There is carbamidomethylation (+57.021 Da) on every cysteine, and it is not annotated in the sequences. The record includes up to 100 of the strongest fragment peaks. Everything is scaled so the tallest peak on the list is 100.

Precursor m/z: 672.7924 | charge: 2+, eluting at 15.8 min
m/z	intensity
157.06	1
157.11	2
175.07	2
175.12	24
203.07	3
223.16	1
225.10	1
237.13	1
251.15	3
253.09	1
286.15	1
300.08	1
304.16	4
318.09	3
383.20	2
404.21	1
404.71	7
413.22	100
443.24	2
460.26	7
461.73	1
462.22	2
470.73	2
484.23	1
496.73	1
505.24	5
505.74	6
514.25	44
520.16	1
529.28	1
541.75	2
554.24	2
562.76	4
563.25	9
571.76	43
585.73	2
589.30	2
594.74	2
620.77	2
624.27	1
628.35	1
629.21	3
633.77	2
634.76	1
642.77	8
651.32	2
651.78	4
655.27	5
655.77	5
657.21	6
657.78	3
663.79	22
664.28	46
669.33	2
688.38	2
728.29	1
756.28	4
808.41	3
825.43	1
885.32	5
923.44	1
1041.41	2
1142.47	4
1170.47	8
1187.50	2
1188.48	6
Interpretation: SDDSDHVERER
Probability correct: 99%
Modifications: none
Elemental formula: C51H81N19O24
Mass error: +0.0 ppm
Intensity explained: 87%
Cleavages seen: 9 of 10
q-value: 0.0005
Cleavage: one end was not made by the enzyme
Peak labels: y1 (175.12), y2 (304.16), y3 (460.26), y4 (589.30), y5 (688.38), y6 (825.43), y6++ (413.22), y7++ (470.73), y8++ (514.25), y9++ (571.76), b2 (203.07), b3 (318.09), b5 (520.16), b6 (657.21), b7 (756.28), b8 (885.32), b9 (1041.41), b10 (1170.47), b10++ (585.73), y1-H2O (157.11), y2-H2O (286.15), y3-NH3 (443.24), y6-NH3 (808.41), y6-H2O++ (404.21), y6-NH3++ (404.71), y7-NH3 (923.44), y7-H2O++ (461.73), y7-NH3++ (462.22), y8-H2O++ (505.24), y8-NH3++ (505.74), y9-H2O++ (562.76), y9-NH3++ (563.25), y10-NH3++ (620.77), b3-H2O (300.08), a2 (175.07), a7 (728.29), a10 (1142.47), precursor-H2O++ (663.79), precursor-NH3++ (664.28), DH-CO internal (225.10), HV internal (237.13), DH internal (253.09)

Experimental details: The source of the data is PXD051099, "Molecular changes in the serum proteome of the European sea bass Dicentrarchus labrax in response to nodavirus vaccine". Organism of origin: Dicentrarchus labrax. Sample details: material: blood serum. Enzymatic digestion was performed using trypsin. MS/MS acquired on Orbitrap Exploris 480.